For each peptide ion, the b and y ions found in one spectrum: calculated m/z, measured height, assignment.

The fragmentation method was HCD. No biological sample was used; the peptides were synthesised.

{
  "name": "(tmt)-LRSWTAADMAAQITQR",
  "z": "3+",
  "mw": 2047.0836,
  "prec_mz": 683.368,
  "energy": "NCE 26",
  "peakList": [[175.119,80,"y1"],[250.181,20,"b2^2+"],[293.697,40,"b3^2+"],[303.178,20,"y2"],[358.706,10,"y6^2+"],[386.737,20,"b4^2+"],[394.225,10,"y7^2+"],[404.225,90,"y3"],[437.261,30,"b5^2+"],[459.745,10,"y8^2+"],[472.779,60,"b6^2+"],[508.298,110,"b7^2+"],[517.309,130,"y4"],[565.811,1000,"b8^2+"],[631.332,240,"b9^2+"],[645.368,120,"y5"],[666.850,340,"b10^2+"],[702.369,170,"b11^2+"],[716.405,200,"y6"],[766.398,140,"b12^2+"],[787.442,140,"y7"],[822.940,50,"b13^2+"],[873.464,20,"b14^2+"],[918.483,180,"y8"],[937.493,20,"b15^2+"],[944.552,10,"b6"],[1033.510,40,"y9"],[1104.547,30,"y10"],[1130.616,20,"b8"]]
}

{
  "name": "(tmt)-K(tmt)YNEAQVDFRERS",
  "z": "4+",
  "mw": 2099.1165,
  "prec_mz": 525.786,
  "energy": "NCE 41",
  "peakList": [[106.050,10,"y1"],[262.151,70,"y2"],[274.151,30,"y4^2+"],[294.218,60,"b1^2+"],[347.685,1000,"y5^2+"],[375.749,70,"b2^2+"],[391.194,90,"y3"],[432.771,230,"b3^2+"],[497.292,390,"b4^2+"],[532.811,220,"b5^2+"],[547.295,30,"y4"],[554.281,30,"y9^2+"],[587.428,20,"b1"],[596.840,150,"b6^2+"],[613.665,10,"b11^3+"],[646.374,30,"b7^2+"],[694.363,20,"y5"],[703.888,120,"b8^2+"],[757.355,10,"y12^2+"],[993.577,20,"b4"],[1064.614,20,"b5"]]
}

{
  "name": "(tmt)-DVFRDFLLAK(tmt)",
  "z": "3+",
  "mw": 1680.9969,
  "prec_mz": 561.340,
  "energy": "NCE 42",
  "peakList": [[345.197,390,"b1"],[374.221,150,"b4^2+"],[376.276,520,"y1"],[431.735,610,"b5^2+"],[444.266,360,"b2"],[447.313,1000,"y2"],[505.269,130,"b6^2+"],[546.342,40,"y7^2+"],[560.397,760,"y3"],[561.811,130,"b7^2+"],[591.334,230,"b3"],[618.353,170,"b8^2+"],[619.877,50,"y8^2+"],[653.871,70,"b9^2+"],[669.411,380,"y9^2+"],[673.481,210,"y4"],[747.435,30,"b4"],[820.549,130,"y5"],[862.462,40,"b5"],[935.576,70,"y6"],[1009.530,20,"b6"],[1122.615,50,"b7"],[1235.699,20,"b8"],[1306.736,20,"b9"]]
}

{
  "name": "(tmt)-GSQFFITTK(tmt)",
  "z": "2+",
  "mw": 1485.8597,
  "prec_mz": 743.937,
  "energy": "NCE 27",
  "peakList": [[287.192,210,"b1"],[346.231,60,"y4^2+"],[374.224,270,"b2"],[376.276,1000,"y1"],[477.323,380,"y2"],[502.282,410,"b3"],[578.371,750,"y3"],[649.351,400,"b4"],[691.455,310,"y4"],[796.419,290,"b5"],[838.524,220,"y5"],[909.503,220,"b6"],[985.592,120,"y6"],[1010.551,110,"b7"],[1200.683,40,"y8"]]
}